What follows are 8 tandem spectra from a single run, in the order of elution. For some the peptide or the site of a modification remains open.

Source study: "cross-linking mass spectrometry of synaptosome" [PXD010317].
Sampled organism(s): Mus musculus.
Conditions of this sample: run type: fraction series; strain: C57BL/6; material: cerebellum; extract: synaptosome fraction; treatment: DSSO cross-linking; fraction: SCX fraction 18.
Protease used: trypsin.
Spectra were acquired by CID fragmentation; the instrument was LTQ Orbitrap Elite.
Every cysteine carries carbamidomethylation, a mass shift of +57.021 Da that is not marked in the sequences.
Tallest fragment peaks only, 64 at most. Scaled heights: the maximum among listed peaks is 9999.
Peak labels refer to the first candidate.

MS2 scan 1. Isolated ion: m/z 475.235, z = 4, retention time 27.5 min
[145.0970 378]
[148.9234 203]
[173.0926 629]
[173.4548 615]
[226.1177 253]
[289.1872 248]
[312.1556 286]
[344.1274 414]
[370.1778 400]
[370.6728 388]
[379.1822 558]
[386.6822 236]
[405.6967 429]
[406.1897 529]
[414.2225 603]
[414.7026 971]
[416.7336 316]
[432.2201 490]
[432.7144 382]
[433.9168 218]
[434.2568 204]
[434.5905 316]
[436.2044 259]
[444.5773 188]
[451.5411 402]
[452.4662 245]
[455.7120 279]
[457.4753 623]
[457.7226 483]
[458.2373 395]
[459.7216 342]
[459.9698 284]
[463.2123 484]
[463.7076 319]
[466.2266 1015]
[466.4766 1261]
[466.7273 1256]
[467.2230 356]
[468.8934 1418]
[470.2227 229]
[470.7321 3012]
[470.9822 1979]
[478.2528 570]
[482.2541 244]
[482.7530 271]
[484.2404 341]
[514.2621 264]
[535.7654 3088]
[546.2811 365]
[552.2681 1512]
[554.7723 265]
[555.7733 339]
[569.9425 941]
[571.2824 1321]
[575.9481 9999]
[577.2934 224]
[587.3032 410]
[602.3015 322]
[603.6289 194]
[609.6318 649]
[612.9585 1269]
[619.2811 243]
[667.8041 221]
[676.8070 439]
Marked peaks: y18(3+) = 575.9481; y12(2+) = 535.7654; p-H2O(4+) = 470.7321; p-NH3(4+) = 470.9822; y17(3+) = 552.2681; y13(2+) = 571.2824; b8(2+) = 414.7026; y19(3+) = 609.6318; b2 = 173.0926; y19(4+) = 457.4753; y9(2+) = 414.2225; y11(2+) = 478.2528; b7(2+) = 379.1822; b8-NH3(2+) = 406.1897; b9-H2O(2+) = 463.2123; y19(4+) iso1 = 457.7226; b8-H2O(2+) = 405.6967; b7-H2O(2+) = 370.1778; b7-NH3(2+) = 370.6728; a2 = 145.0970; b9-NH3(2+) = 463.7076; b3-H2O = 226.1177
Peptide call: ATAN(deam)RNQADGAGTAHVSAGK (very weak, 35%) or ATANRN(deam)QADGAGTAHVSAGK (very weak, 35%) or ATANRNQ(deam)ADGAGTAHVSAGK (very weak, 5%)

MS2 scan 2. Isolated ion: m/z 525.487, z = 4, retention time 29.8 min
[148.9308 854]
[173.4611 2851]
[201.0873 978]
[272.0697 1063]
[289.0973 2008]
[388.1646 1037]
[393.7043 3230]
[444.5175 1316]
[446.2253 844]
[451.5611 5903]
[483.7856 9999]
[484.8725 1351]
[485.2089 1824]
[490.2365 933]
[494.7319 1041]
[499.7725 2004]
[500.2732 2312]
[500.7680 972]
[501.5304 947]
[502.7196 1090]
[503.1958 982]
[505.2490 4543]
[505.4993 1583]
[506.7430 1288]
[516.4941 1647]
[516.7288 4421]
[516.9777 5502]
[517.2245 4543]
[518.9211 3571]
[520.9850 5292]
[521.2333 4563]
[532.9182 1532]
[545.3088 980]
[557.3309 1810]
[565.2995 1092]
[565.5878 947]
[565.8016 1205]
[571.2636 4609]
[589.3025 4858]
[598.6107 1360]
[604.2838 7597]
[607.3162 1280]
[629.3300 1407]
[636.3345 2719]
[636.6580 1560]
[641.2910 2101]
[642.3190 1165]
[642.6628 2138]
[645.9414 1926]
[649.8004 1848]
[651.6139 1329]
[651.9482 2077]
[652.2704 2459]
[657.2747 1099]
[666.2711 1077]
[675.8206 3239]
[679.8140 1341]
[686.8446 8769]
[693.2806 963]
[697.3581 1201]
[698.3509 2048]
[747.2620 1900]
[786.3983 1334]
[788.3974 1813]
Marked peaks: y16(3+) = 604.2838; y12(3+) = 451.5611; p-H2O(4+) = 520.9850; y15(3+) = 571.2636; p-NH3(4+) = 521.2333; b17(3+) iso1 = 651.9482; b2 = 289.0973; b6 = 747.2620; y14(3+) = 532.9182; b17(3+) = 651.6139; y6 = 697.3581; b11(2+) = 666.2711; b2-NH3 = 272.0697; b3 = 388.1646; b4 = 503.1958; b12-NH3(2+) = 693.2806
Peptide call: CQVDEN(deam)ERQNGAANHVEK (very weak, 15%) or CQVDENERQN(deam)GAANHVEK (very weak, 15%)

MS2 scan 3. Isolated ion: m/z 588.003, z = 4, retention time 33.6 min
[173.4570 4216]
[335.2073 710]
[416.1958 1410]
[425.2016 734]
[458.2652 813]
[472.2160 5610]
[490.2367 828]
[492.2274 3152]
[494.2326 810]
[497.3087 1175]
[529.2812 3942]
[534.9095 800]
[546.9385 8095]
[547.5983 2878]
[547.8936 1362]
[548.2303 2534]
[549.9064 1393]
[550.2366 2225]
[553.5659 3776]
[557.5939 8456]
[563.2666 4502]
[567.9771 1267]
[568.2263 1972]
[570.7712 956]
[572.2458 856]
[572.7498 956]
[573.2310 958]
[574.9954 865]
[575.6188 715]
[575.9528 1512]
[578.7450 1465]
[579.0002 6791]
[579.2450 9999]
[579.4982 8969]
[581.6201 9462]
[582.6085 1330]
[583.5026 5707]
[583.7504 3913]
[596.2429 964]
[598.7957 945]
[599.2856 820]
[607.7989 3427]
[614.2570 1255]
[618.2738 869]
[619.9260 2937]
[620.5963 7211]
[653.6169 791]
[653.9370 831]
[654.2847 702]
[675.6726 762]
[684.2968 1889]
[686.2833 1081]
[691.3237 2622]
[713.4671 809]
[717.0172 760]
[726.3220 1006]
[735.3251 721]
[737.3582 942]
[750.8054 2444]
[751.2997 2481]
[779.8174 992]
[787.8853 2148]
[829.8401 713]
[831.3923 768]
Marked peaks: p-H2O(4+) = 583.5026; b4 = 472.2160; y5 = 563.2666; p-NH3(4+) = 583.7504; b15(3+) = 553.5659; y4 = 492.2274; b17(3+) = 619.9260; y6 = 691.3237; b13(2+) = 750.8054; b6 = 684.2968; y8-H2O(2+) = 416.1958; b10(2+) = 614.2570; b12(2+) = 686.2833; b16(3+) = 596.2429; y8-H2O = 831.3923; y8(2+) = 425.2016; b15(2+) = 829.8401
Peptide call: READPDDHYQSGEGTQAT(fo)TDK (very weak, 20%) or READPDDHYQSGEGTQATT(fo)DK (very weak, 20%)

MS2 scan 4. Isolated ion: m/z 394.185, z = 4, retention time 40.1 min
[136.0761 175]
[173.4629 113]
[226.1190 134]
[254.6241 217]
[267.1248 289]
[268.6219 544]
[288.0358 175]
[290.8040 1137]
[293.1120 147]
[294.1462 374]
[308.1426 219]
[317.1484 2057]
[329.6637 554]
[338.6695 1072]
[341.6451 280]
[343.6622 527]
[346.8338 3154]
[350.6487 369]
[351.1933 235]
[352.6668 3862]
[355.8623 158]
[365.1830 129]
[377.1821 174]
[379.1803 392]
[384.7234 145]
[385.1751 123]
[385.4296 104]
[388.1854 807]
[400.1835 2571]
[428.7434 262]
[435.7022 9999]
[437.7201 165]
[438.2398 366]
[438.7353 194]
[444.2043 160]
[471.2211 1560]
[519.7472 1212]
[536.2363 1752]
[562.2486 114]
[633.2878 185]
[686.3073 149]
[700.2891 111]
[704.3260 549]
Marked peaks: y8(2+) = 435.7022; b6(2+) = 352.6668; y10(3+) = 346.8338; y7(2+) = 400.1835; b5(2+) = 317.1484; b4 = 536.2363; y9(2+) = 471.2211; y10(2+) = 519.7472; y8(3+) = 290.8040; b7(2+) = 388.1854; b6 = 704.3260; b4(2+) = 268.6219; b6-H2O(2+) = 343.6622; b7-H2O(2+) = 379.1803; y6(2+) = 350.6487; y7(3+) = 267.1248; y6-H2O(2+) = 341.6451; b5-H2O(2+) = 308.1426; b5 = 633.2878; Imm-Y = 136.0761; b8(2+) = 437.7201; y12(3+) = 444.2043; YE internal = 293.1120; b2-H2O = 226.1190; y6 = 700.2891
Peptide call: DKYEPAAVS(fo)EHGDK (very weak, 35%)

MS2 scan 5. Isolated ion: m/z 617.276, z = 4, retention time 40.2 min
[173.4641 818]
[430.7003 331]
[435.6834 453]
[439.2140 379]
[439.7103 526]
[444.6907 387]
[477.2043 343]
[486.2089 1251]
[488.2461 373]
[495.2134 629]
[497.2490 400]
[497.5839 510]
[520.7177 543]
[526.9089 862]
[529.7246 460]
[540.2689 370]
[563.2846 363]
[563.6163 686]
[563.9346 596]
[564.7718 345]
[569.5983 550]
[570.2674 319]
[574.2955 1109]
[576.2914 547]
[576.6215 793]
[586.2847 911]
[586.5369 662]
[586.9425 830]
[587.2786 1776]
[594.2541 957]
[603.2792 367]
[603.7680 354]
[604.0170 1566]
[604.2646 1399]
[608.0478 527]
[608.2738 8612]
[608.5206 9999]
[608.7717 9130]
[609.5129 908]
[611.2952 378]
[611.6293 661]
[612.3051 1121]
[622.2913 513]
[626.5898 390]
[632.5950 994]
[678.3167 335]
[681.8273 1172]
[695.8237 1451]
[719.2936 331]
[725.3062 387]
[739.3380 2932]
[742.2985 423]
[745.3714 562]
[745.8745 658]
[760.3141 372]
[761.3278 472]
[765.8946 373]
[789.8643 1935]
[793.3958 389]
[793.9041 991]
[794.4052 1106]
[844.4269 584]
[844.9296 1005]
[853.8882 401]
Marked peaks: y12(2+) = 739.3380; y13(2+) = 789.8643; y11(2+) = 695.8237; b8-H2O(2+) = 486.2089; y13(3+) = 526.9089; b8(2+) = 495.2134; y14(3+) = 569.5983; y10(2+) = 622.2913; b9-H2O(2+) = 529.7246; b7-H2O(2+) = 435.6834; b6-H2O = 742.2985; y14(2+) = 853.8882; b7(2+) = 444.6907; b6 = 760.3141; y9(2+) = 564.7718
Peptide call: EERESEQTSFS(fo)DQNPRQDQK (very weak, 35%)

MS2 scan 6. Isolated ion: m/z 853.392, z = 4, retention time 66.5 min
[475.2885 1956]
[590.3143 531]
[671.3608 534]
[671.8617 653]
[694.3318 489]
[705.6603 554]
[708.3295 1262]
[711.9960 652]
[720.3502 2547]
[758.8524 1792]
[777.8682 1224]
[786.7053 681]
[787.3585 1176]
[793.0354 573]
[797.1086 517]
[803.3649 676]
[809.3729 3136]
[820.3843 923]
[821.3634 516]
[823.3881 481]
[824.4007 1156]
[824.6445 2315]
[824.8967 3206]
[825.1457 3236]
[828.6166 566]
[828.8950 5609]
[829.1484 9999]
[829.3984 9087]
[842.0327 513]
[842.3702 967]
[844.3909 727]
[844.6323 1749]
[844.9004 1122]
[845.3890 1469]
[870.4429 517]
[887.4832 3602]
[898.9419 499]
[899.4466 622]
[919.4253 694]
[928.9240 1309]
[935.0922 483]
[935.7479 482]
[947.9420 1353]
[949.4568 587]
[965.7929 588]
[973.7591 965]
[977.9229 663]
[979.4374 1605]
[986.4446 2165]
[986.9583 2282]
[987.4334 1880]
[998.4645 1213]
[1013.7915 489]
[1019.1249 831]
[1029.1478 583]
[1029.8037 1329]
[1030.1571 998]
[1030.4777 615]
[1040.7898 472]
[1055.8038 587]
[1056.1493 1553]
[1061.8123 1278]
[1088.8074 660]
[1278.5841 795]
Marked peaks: p-H3PO4(4+) iso1 = 829.1484; p-H3PO4(4+) iso2 = 829.3984; p-H3PO4(4+) = 828.8950; y8 = 887.4832; y13(2+) = 720.3502; b17(2+) = 986.4446; y4 = 475.2885; b12(2+) = 758.8524; b26(3+) = 979.4374; y18(2+) = 947.9420; b16(2+) = 928.9240; y28(3+) = 1061.8123; b11(2+) = 708.3295; y14(2+) = 777.8682; y19(2+) = 998.4645; b13(2+) = 787.3585; b22(3+) iso1 = 842.3702; b10 = 1278.5841; y17(2+) = 919.4253; b17-NH3(2+) = 977.9229; b29(3+) = 1088.8074; y13-H3PO4(2+) iso1 = 671.8617; y18-H3PO4(2+) iso1 = 899.4466; y19-H3PO4(2+) = 949.4568; y13-H3PO4(2+) = 671.3608; y5 = 590.3143; y8-NH3 = 870.4429; b22(3+) = 842.0327; y18-H3PO4(2+) = 898.9419
Peptide call: VQECSYNRLQHTGPADDGATRS(ph)PSIDSIQK (moderate, 75%) or VQECSYNRLQHTGPADDGAT(ph)RSPSIDSIQK (very weak, 15%)

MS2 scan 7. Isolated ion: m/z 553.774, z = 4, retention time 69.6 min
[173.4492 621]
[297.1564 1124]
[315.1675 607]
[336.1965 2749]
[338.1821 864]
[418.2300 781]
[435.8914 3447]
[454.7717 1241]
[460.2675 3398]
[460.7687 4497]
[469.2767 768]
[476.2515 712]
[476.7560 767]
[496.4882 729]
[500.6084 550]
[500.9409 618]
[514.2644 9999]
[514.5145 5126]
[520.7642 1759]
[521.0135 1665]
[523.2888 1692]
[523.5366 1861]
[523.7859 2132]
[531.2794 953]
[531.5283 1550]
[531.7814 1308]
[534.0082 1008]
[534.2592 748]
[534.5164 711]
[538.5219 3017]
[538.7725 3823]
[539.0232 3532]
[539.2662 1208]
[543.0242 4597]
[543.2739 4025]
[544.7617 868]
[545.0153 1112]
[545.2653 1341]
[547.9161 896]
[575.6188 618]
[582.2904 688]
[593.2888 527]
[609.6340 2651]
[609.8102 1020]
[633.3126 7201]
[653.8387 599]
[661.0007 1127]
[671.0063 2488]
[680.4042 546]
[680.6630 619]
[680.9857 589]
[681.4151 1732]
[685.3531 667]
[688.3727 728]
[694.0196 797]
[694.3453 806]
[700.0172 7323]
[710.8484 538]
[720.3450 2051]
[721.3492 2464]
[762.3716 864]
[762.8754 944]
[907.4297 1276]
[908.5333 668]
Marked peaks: none made
Peptide call: unassigned

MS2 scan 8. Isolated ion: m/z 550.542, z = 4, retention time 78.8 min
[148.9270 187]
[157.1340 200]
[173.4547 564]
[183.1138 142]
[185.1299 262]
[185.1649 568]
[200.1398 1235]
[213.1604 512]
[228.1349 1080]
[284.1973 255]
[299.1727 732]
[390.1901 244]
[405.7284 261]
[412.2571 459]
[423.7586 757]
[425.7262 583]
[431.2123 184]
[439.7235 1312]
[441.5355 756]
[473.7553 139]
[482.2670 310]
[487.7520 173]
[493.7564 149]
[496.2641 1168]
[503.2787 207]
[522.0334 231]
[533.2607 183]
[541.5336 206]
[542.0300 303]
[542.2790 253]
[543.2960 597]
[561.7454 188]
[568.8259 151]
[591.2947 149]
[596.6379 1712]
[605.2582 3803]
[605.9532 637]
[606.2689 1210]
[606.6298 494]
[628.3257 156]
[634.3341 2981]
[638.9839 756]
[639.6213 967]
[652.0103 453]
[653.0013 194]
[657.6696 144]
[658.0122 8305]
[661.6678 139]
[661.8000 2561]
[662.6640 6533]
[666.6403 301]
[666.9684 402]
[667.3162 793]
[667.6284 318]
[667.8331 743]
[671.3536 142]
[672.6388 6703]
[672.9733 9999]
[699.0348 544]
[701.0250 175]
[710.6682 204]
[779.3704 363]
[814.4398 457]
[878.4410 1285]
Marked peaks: none made
Peptide call: unidentified